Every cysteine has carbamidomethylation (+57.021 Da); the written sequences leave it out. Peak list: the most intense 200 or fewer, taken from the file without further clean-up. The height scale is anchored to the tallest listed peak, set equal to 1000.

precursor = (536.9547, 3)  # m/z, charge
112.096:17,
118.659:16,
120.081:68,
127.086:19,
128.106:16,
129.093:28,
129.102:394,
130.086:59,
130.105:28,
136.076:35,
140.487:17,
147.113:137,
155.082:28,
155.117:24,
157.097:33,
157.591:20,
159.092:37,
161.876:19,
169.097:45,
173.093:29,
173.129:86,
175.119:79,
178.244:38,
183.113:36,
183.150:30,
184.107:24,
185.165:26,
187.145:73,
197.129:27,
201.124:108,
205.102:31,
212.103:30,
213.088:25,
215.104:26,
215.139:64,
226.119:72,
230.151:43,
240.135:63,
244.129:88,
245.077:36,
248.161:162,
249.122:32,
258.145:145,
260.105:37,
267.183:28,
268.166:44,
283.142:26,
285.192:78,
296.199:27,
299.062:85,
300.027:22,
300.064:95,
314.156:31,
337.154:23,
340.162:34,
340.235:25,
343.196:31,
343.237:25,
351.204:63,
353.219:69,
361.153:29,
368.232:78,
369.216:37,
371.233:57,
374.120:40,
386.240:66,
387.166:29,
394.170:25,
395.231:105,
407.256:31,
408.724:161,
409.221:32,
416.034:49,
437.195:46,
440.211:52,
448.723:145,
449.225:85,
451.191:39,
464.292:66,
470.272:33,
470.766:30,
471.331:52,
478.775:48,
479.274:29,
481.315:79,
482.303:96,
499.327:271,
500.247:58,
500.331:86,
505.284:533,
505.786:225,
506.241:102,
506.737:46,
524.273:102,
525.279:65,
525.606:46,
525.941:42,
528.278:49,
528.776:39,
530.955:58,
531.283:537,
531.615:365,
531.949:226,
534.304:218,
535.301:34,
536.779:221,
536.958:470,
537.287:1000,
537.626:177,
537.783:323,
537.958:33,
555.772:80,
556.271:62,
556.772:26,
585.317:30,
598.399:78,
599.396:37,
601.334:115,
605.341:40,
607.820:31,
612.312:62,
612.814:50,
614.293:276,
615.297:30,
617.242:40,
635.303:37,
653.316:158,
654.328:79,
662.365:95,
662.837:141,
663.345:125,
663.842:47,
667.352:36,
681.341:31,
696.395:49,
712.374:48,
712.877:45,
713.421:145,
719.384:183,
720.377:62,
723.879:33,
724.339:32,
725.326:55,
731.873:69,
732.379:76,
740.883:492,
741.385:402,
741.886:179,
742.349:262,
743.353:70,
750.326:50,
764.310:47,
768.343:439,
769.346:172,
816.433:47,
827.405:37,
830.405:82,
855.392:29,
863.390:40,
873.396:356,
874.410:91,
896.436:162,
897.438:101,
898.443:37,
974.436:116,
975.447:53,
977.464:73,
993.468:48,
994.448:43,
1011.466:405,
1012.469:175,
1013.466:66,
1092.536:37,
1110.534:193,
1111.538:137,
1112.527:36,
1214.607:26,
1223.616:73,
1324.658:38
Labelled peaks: 147.113 = y1 +K, 248.161 = y2 +T, 395.231 = y3 +F, 524.273 = y4 +E, 653.316 = y5 +E, 768.343 = y6 +D, 896.436 = y7 +K, 448.723 = y7++, 1011.466 = y8 +D, 506.241 = y8++, 1110.534 = y9 +V, 555.772 = y9++, 1223.616 = y10 +I, 612.312 = y10++, 1324.658 = y11 +T, 662.837 = y11++, 712.374 = y12++ +V, 740.883 = y13++ +G, 285.192 = b3 +KGV, 386.240 = b4 +T, 499.327 = b5 +I, 598.399 = b6 +V, 713.421 = b7 +D, 478.775 = b9++ +KD, 607.820 = b11++ +EE, 731.873 = b13++ +FT, 129.102 = y1-H2O, 130.086 = y1-NH3, 230.151 = y2-H2O, 635.303 = y5-H2O, 750.326 = y6-H2O, 440.211 = y7-NH3++, 994.448 = y8-NH3, 654.328 = y11-NH3++, 169.097 = b2-NH3, 267.183 = b3-H2O, 268.166 = b3-NH3, 368.232 = b4-H2O, 369.216 = b4-NH3, 481.315 = b5-H2O, 482.303 = b5-NH3, 696.395 = b7-NH3, 471.331 = a5, 530.955 = prec-H2O+++, 531.283 = prec-NH3+++, 536.958 = prec+++, 157.097 = internal GV, 173.129 = internal VT-CO, 183.113 = internal VT-H2O, 187.145 = internal TI-CO, 197.129 = internal TI-H2O, 201.124 = internal VT, 215.104 = internal VD, 215.139 = internal TI, 240.135 = internal GVT-H2O, 244.129 = internal DK, 245.077 = internal DE, 249.122 = internal FT, 258.145 = internal GVT, 343.196 = internal VDK, 374.120 = internal DEE, 120.081 = imm(F), 130.105 = y1-H2O iso1, 449.225 = y7++ iso1, 479.274 = b9++ iso1, 500.331 = b5 iso1, 525.279 = y4 iso1, 531.615 = prec-NH3+++ iso1, 531.949 = prec-NH3+++ iso2, 556.271 = y9++ iso1, 556.772 = y9++ iso2, 612.814 = y10++ iso1, 712.877 = y12++ iso1, 732.379 = b13++ iso1, 741.385 = y13++ iso1, 741.886 = y13++ iso2, 769.346 = y6 iso1, 897.438 = y7 iso1, 898.443 = y7 iso2, 1012.469 = y8 iso1, 1013.466 = y8 iso2, 1111.538 = y9 iso1
Match: KGVTIVDKDEEFTK (99%)
Modified residues: none | Formula: C71H117N17O25 | Monoisotopic mass: 1607.8407 Da | Error: +1.0 ppm | Cleavages seen: 13 of 13 | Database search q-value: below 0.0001 | Precursor neutral mass: 1607.842 Da

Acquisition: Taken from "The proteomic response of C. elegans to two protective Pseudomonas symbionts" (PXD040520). The sample was sourced from Caenorhabditis elegans. Sample details: material: whole body; genotype: wild type; treatment: Escherichia coli OP50 (control); time: 12 h post L4 (young adult); medium: peptone-free medium plates. For digestion, trypsin was used. Precursors were fragmented using HCD; instrument: Orbitrap Fusion Lumos.